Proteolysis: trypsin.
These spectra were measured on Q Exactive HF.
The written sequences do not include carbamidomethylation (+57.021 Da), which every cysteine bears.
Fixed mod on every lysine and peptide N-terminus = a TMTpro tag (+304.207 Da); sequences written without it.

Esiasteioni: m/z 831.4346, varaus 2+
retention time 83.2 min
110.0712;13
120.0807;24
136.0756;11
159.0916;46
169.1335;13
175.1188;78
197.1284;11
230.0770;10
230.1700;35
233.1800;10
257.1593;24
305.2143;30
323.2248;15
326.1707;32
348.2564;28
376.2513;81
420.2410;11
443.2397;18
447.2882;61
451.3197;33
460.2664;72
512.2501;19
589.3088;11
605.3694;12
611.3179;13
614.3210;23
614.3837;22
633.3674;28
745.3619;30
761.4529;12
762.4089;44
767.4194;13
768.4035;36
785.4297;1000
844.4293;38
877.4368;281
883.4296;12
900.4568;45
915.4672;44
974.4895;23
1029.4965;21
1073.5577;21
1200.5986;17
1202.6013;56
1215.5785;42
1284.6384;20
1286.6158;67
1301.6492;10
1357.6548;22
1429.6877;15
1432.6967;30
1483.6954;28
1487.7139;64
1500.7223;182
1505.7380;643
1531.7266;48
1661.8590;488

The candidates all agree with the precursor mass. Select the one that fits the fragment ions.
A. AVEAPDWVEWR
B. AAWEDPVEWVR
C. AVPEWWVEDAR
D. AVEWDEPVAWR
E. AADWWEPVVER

B
For the b and y ions, the match counts are 6 for A, 16 for B, 4 for C, 4 for D and 5 for E.

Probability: 0.99
Matched peaks:
y6	785.4297
parent	1661.8590
b5	877.4368
b1	376.2513
y1	175.1188
y3	460.2664
y10	1286.6158
b2	447.2882
b8	1202.6013
immonium W	159.0916
y7	900.4568
b4	762.4089
y9	1215.5785
y6-NH3	768.4035
internal PVE	326.1707
intact tag	305.2143
a1	348.2564
b3	633.3674
y2-NH3	257.1593
b6	974.4895
b7	1073.5577
y8	1029.4965
internal PVEW	512.2501
y3-NH3	443.2397
internal PV-CO	169.1335
y6-H2O	767.4194
internal PVEWV	611.3179
a3	605.3694
y7-NH3	883.4296
y4	589.3088
internal PV	197.1284